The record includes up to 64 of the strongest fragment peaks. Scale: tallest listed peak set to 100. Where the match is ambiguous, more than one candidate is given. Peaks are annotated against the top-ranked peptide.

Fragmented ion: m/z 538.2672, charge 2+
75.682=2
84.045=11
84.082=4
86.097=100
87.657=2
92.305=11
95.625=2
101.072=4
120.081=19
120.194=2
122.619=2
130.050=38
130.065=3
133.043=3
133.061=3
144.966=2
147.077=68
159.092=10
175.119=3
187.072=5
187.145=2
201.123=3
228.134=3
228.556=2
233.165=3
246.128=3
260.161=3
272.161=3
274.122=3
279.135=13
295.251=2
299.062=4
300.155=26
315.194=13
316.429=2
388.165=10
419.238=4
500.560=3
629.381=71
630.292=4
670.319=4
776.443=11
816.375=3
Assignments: 147.077 y1, 260.161 y2, 274.122 b2, 388.165 b3, 630.292 b5, 816.375 b6, 130.050 y1-NH3, 133.043 a1, 246.128 a2, 228.134 LN internal, 84.045 E-H2O immonium, 86.097 L/I immonium, 101.072 Q immonium, 159.092 W immonium
Best hit: C(cam)LNIEWIQ, probability 98%
PTMs: carbamidomethylation on C1 | Molecular formula: C48H74N12O14S | Calculated monoisotopic mass: 1074.5168 Da | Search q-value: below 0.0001 | Protein's organism: Mus musculus | Measured neutral mass: 1074.520 Da

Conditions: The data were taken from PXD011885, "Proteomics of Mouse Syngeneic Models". Species: Mus musculus. Sample conditions: strain: MC38; tumor type: colorectal cancer; extract: membrane-enriched fraction. The proteins underwent trypsin digestion. How were the spectra acquired? On Q Exactive, using HCD.